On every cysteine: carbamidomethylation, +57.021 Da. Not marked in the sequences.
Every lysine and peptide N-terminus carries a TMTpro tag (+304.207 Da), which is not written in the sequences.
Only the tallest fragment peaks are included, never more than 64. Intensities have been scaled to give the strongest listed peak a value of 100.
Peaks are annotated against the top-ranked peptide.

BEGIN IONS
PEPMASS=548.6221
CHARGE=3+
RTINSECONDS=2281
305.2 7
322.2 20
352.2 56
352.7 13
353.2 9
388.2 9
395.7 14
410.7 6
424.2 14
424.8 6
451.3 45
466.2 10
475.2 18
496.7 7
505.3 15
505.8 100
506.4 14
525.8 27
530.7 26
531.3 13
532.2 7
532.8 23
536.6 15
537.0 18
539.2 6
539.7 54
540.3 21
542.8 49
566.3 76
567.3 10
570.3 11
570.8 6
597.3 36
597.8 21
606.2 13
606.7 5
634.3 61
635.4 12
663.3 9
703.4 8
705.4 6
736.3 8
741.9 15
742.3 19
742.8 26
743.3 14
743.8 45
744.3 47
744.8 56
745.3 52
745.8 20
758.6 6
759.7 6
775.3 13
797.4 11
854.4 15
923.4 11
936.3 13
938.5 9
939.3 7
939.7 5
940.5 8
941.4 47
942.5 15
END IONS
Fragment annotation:
y1 +K 451.3
y2 +D 566.3
y3 +H 703.4
y3++ 352.2
y4++ +S 395.7
y5++ +G 424.2
y6++ +Y 505.8
y7++ +E 570.3
b2 +AE 505.3
b3 +E 634.3
b4 +Y 797.4
b5 +G 854.4
b6 +S 941.4
b7++ +H 539.7
b8++ +D 597.3
y6-H2O++ 496.7
b6-H2O 923.4
prec-H2O+++ 542.8
y2 13C 567.3
b3 13C 635.4
b6 13C 942.5
Potential peptides:
1) AEEYGSHDK, probability 99%
Modified residues: only the fixed ones
Formula: C59[13C]14H112N14[15N]4O24
Precursor mass error: -0.2 ppm
Matched intensity: 49%
Backbone bonds with an ion: 7 of 8
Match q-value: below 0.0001
Observed mass: 1642.844 Da
Order not fixed by the main ion series: A1-E2

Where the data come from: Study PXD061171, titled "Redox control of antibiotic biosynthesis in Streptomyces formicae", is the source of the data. Species of origin: Streptomyces formicae. The sample: material: whole-cell biomass; medium: SFM agar; time: 5 days growth. Digest: trypsin. Acquisition details: instrument Orbitrap Eclipse, fragmentation CID. Fragments were measured at unit resolution, so match them within 0.5 m/z.